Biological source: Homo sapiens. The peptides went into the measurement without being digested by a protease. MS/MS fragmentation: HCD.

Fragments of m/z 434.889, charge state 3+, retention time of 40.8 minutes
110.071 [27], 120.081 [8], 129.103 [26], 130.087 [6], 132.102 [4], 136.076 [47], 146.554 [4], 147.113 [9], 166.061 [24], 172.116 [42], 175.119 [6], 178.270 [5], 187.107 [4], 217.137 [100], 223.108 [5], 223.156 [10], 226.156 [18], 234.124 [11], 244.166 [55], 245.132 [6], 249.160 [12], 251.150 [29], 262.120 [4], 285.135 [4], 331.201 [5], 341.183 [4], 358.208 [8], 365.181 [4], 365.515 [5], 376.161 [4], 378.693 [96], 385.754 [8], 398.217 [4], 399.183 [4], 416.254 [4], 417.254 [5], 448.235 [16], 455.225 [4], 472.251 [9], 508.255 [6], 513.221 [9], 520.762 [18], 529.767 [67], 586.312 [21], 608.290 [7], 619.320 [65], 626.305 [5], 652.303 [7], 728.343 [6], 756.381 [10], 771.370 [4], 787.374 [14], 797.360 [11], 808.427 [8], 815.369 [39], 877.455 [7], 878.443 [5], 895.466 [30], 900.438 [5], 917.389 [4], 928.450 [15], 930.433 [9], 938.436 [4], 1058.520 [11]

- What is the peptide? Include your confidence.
  1. MIYSTRYGSPK 99%

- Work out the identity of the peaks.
  a2+	217.137
y9++	529.767
y2+	244.166
Y immonium	136.076
y8+	895.466
y1-H2O+	129.103
y10++	586.312
y2-H2O+	226.156
y9-H2O++	520.762
y8++	448.235
y9+	1058.520
y1+	147.113
y7+	808.427
y8-H2O+	877.455
b2+	245.132
y1-NH3+	130.087
int(YSTR)	508.255
y8-NH3+	878.443
y3+	331.201

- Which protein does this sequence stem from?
  Voltage-gated potassium channel subunit beta-2 (KCNAB2, Q13303), residues 23 to 33.

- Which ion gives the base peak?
  m/z 217.137 is due to a2+, that is, the first 2 residues (MI), charge 1+, minus CO.

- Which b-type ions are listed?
  b2.